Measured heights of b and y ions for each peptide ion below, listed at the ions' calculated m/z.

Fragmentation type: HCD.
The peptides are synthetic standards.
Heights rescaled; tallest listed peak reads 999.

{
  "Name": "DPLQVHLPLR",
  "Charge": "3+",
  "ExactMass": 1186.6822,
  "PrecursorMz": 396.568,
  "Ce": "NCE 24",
  "peaks": {"175.12": [99, "y1"], "193.13": [123, "y3 2+"], "213.09": [155, "b2"], "249.67": [39, "y4 2+"], "288.20": [22, "y2"], "318.20": [242, "y5 2+"], "326.17": [65, "b3"], "345.68": [78, "b6 2+"], "367.74": [242, "y6 2+"], "385.26": [912, "y3"], "402.22": [18, "b7 2+"], "431.77": [327, "y7 2+"], "454.23": [43, "b4"], "488.31": [999, "y8 2+"], "498.34": [331, "y4"], "536.83": [228, "y9 2+"], "553.30": [40, "b5"], "635.40": [270, "y5"], "690.36": [107, "b6"], "734.47": [213, "y6"], "862.53": [32, "y7"]}
}

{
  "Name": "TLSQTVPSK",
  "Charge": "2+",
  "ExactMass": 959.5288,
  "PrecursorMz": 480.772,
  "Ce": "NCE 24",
  "peaks": {"147.11": [12, "y1"], "215.14": [385, "b2"], "234.14": [13, "y2"], "302.17": [39, "b3"], "330.19": [8, "y6 2+"], "331.20": [276, "y3"], "373.71": [80, "y7 2+"], "430.27": [59, "y4"], "531.31": [100, "y5"], "630.35": [24, "b6"], "659.37": [72, "y6"], "746.40": [999, "y7"], "859.49": [18, "y8"]}
}

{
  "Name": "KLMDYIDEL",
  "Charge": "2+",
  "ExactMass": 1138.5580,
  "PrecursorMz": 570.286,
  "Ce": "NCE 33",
  "peaks": {"132.10": [999, "y1"], "242.19": [91, "b2"], "261.14": [67, "y2"], "373.23": [210, "b3"], "376.17": [62, "y3"], "488.25": [411, "b4"], "489.26": [69, "y4"], "651.32": [781, "b5"], "652.32": [164, "y5"], "764.40": [462, "b6"], "879.43": [933, "b7"], "1008.47": [394, "b8"]}
}

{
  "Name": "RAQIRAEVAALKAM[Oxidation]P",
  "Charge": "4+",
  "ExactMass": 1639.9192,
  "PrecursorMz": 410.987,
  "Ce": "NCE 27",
  "peaks": {"116.07": [426, "y1"], "263.11": [26, "y2"], "288.16": [21, "y5 2+"], "313.20": [23, "b5 2+"], "334.14": [24, "y3"], "413.24": [999, "b7 2+"], "460.28": [183, "b13 3+"], "462.24": [134, "y4"], "462.77": [978, "b8 2+"], "498.29": [846, "b9 2+"], "509.29": [110, "b14 3+"], "533.81": [445, "b10 2+"], "575.32": [197, "y5"], "590.35": [193, "b11 2+"], "646.36": [149, "y6"], "654.40": [114, "b12 2+"]}
}

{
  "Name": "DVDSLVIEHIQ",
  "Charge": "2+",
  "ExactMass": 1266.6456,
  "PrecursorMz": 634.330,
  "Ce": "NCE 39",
  "peaks": {"147.08": [164, "y1"], "215.10": [999, "b2"], "260.16": [218, "y2"], "330.13": [334, "b3"], "397.22": [585, "y3"], "417.16": [158, "b4"], "526.26": [151, "y4"], "530.25": [33, "b5"], "629.31": [14, "b6"], "639.35": [159, "y5"], "738.41": [117, "y6"], "851.50": [26, "y7"], "938.53": [22, "y8"], "1008.50": [2, "b9"], "1053.56": [34, "y9"]}
}

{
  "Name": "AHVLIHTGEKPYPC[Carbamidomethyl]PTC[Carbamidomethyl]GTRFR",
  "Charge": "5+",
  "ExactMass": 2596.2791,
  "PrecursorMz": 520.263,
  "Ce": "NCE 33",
  "peaks": {"175.12": [66, "y1"], "209.10": [473, "b2"], "308.17": [180, "b3"], "318.68": [13, "y5 2+"], "322.19": [21, "y2"], "332.17": [30, "y8 3+"], "336.20": [64, "b6 2+"], "386.73": [18, "b7 2+"], "398.70": [23, "y6 2+"], "417.86": [169, "y10 3+"], "421.26": [134, "b4"], "449.22": [37, "y7 2+"], "449.58": [27, "b12 3+"], "479.76": [26, "b9 2+"], "497.75": [771, "y8 2+"], "534.34": [84, "b5"], "543.81": [39, "b10 2+"], "547.27": [41, "y13 3+"], "577.76": [264, "y9 2+"], "609.29": [52, "y15 3+"], "626.29": [999, "y10 2+"], "636.36": [19, "y5"], "642.97": [98, "y16 3+"], "673.86": [25, "b12 2+"], "688.66": [58, "y17 3+"], "707.82": [84, "y11 2+"], "726.35": [34, "y18 3+"], "756.35": [310, "y12 2+"], "820.40": [28, "y13 2+"], "994.49": [29, "y8"]}
}

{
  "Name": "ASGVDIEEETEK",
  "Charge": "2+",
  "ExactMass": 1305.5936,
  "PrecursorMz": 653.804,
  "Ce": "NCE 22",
  "peaks": {"147.11": [37, "y1"], "159.08": [129, "b2"], "216.10": [92, "b3"], "276.16": [29, "y2"], "315.17": [333, "b4"], "377.20": [64, "y3"], "430.19": [172, "b5"], "496.72": [22, "y8 2+"], "506.25": [60, "y4"], "543.28": [140, "b6"], "574.77": [159, "y10 2+"], "618.29": [191, "y11 2+"], "635.29": [159, "y5"], "672.32": [54, "b7"], "764.33": [487, "y6"], "801.36": [20, "b8"], "877.41": [241, "y7"], "930.41": [20, "b9"], "992.44": [999, "y8"], "1031.45": [9, "b10"], "1091.51": [72, "y9"], "1148.53": [234, "y10"], "1160.50": [16, "b11"], "1235.56": [13, "y11"]}
}

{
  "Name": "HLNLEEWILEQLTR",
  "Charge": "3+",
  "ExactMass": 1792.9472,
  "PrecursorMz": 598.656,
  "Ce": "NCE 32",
  "peaks": {"175.12": [251, "y1"], "276.17": [84, "y2"], "389.25": [71, "y3"], "478.28": [74, "b4"], "517.31": [339, "y4"], "607.32": [99, "b5"], "646.35": [733, "y5"], "736.36": [720, "b6"], "759.44": [999, "y6"], "872.52": [197, "y7"], "922.44": [502, "b7"], "1035.53": [211, "b8"]}
}

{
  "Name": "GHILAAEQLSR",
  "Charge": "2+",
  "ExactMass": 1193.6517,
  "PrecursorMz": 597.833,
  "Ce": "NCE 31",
  "peaks": {"175.12": [113, "y1"], "195.09": [999, "b2"], "262.15": [22, "y2"], "308.17": [634, "b3"], "421.26": [125, "b4"], "492.29": [82, "b5"], "503.29": [127, "y4"], "563.33": [38, "b6"], "632.34": [82, "y5"], "703.37": [257, "y6"], "774.41": [445, "y7"], "820.43": [34, "b8"], "887.49": [706, "y8"], "1000.58": [465, "y9"]}
}

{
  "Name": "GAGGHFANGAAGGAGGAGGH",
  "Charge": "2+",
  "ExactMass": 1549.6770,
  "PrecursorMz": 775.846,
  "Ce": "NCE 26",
  "peaks": {"156.08": [999, "y1"], "186.09": [34, "b3"], "213.10": [322, "y2"], "243.11": [36, "b4"], "270.12": [641, "y3"], "341.16": [190, "y4"], "380.17": [909, "b5"], "398.18": [249, "y5"], "455.20": [582, "y6"], "456.21": [71, "b11 2+"], "526.24": [214, "y7"], "527.24": [946, "b6"], "583.26": [242, "y8"], "598.27": [671, "b7"], "605.77": [35, "b16 2+"], "640.28": [689, "y9"], "641.29": [149, "b17 2+"], "654.80": [516, "y16 2+"], "669.80": [32, "b18 2+"], "683.31": [256, "y17 2+"], "698.31": [34, "b19 2+"], "711.32": [617, "y10"], "711.82": [618, "y18 2+"], "712.32": [773, "b8"], "747.34": [104, "y19 2+"], "769.34": [202, "b9"], "782.35": [152, "y11"], "839.38": [568, "y12"], "840.37": [495, "b10"], "911.41": [415, "b11"], "953.42": [609, "y13"], "968.43": [164, "b12"], "1024.46": [882, "y14"], "1025.45": [367, "b13"], "1096.49": [249, "b14"], "1153.51": [162, "b15"], "1171.52": [628, "y15"], "1210.53": [71, "b16"], "1281.57": [207, "b17"], "1308.58": [38, "y16"], "1338.59": [115, "b18"], "1395.61": [327, "b19"]}
}